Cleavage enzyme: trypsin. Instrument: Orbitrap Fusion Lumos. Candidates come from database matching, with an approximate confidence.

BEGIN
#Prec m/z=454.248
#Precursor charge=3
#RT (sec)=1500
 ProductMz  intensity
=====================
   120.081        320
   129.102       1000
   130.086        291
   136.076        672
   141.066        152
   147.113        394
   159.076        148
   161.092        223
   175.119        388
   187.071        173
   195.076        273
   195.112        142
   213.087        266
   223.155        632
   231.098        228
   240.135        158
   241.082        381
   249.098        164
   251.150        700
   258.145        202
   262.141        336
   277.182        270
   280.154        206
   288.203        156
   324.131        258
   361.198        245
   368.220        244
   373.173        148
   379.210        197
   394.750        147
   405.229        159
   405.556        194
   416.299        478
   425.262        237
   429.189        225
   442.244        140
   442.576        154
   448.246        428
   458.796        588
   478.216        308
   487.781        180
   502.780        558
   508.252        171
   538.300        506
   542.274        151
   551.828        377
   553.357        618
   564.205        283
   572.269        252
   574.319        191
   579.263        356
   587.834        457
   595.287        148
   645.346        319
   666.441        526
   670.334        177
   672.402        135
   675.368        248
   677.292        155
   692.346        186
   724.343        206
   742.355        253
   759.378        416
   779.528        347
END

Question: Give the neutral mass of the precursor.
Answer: In daltons, 1359.722, from (m/z − 1.00728) × 3.

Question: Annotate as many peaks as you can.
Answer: y1-H2O = 129.102, y1-NH3 = 130.086, y1 = 147.113, a2 = 231.098, b2-H2O = 241.082, y4^2 = 277.182, int(GEH) = 324.131, y9^3 = 368.220, y3 = 416.299, precursor-H2O^3 = 448.246, y7^2 = 458.796, y9^2 = 551.828, y4 = 553.357, b5-H2O = 564.205, y5 = 666.441, b6-H2O = 677.292, y6 = 779.528

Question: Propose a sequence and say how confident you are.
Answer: EEGEHLIHLRK (prob. 90%)